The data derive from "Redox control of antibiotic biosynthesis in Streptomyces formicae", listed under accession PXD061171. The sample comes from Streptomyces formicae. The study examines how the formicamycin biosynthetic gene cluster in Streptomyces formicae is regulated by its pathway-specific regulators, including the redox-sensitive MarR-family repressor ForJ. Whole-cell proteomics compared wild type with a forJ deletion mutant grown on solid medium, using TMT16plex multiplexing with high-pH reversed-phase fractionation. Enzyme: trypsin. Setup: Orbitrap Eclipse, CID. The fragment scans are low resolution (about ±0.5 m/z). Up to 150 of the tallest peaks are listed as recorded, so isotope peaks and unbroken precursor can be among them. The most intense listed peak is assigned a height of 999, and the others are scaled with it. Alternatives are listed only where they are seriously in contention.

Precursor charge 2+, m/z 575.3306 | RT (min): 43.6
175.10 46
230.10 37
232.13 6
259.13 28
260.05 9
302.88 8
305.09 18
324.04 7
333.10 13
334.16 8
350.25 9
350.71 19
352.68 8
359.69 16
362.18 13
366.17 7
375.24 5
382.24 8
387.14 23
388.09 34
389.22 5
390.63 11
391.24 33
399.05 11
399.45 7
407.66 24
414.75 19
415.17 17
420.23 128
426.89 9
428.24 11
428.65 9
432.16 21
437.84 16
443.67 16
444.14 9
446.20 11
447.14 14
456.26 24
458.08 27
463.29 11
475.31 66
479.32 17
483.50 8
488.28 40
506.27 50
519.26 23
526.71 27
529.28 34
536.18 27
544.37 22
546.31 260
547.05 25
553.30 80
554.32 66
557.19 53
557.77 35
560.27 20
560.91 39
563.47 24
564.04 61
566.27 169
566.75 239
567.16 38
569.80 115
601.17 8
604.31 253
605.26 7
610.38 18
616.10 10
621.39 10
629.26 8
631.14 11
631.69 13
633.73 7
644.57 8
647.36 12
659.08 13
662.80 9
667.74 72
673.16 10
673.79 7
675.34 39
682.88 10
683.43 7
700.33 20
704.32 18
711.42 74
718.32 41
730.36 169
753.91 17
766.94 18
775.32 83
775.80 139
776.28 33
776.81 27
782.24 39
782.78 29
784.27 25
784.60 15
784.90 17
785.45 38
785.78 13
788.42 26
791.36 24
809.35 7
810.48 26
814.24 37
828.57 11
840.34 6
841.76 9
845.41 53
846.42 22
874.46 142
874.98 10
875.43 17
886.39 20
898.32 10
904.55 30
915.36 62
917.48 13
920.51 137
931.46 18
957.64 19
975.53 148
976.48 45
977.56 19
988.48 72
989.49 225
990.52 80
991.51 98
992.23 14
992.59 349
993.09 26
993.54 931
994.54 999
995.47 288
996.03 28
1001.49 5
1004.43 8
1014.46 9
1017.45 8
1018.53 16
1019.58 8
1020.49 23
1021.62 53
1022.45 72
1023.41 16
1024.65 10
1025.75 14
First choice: (+304.21)-GLENGVTR
Match confidence: 50%
Next best: (+304.21)-GIENGVTR (50%)
I/L variants: identical fragment masses.
Identified fragments (first sequence): 175.10 y1; 432.16 y4; 546.31 y5; 675.34 y6; 788.42 y7; 475.31 b2; 604.31 b3; 718.32 b4; 775.32 b5; 874.46 b6; 975.53 b7; 259.13 y2-NH3; 529.28 y5-NH3; 566.27 precursor-H2O++; 605.26 b3 isotope; 976.48 b7 isotope